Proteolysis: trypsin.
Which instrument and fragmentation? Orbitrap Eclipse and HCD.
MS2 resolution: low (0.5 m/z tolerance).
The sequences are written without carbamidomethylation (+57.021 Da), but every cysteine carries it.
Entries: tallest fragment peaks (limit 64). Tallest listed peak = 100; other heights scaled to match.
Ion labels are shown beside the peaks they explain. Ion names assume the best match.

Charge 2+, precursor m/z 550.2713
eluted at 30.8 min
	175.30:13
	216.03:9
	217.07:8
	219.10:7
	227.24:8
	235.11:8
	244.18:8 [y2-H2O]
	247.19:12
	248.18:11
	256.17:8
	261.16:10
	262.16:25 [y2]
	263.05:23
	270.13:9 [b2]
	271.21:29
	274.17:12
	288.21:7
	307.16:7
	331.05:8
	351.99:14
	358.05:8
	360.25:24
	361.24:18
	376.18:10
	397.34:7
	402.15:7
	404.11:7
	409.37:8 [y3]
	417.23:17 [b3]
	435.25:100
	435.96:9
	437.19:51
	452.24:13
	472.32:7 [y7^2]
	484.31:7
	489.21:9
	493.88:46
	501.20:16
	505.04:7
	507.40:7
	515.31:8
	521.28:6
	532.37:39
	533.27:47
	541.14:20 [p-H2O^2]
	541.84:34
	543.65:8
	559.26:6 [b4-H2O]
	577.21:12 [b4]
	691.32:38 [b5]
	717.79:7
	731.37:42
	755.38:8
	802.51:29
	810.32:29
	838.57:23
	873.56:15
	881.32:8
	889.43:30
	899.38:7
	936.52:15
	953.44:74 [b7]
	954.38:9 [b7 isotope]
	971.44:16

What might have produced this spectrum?
RLFCNFDK (0.99)